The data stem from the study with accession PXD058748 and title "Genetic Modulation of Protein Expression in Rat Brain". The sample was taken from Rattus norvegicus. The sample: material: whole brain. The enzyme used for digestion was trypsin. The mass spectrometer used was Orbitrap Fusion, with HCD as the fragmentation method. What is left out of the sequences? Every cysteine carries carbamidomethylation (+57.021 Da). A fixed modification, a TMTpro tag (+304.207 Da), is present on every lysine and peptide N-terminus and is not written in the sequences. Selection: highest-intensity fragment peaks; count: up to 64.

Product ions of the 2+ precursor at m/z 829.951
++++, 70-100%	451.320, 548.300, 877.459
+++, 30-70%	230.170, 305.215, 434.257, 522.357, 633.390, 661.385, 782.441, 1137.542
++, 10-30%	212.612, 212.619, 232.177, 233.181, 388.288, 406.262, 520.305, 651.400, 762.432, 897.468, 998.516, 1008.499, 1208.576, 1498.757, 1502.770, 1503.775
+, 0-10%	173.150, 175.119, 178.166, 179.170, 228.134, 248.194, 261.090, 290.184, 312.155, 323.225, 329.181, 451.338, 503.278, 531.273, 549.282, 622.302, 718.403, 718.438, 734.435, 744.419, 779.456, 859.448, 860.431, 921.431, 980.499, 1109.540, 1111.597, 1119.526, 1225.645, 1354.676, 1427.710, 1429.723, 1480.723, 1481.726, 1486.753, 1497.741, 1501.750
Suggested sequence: ENLTDMEAK
Reliability: 99%
Modifications: only the fixed ones
Calculated mass: 1657.8842 Da
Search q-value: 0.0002
Measured neutral mass: 1657.887 Da
Residues whose order the peaks leave open: none
Interpreted peaks:
- internal NL, 228.134
- internal ME, 261.090
- tag ion, 305.215
- internal NLT, 329.181
- a1, 406.262
- b1, 434.257
- y1, 451.320
- a2, 520.305
- y2, 522.357
- b2-NH3, 531.273
- b2, 548.300
- a3, 633.390
- y3, 651.400
- b3, 661.385
- a4, 734.435
- b4-H2O, 744.419
- b4, 762.432
- y4, 782.441
- b5-H2O, 859.448
- b5-NH3, 860.431
- b5, 877.459
- y5, 897.468
- y6-H2O, 980.499
- y6, 998.516
- b6, 1008.499
- a7, 1109.540
- y7, 1111.597
- b7-H2O, 1119.526
- b7, 1137.542
- b8, 1208.576
- y8, 1225.645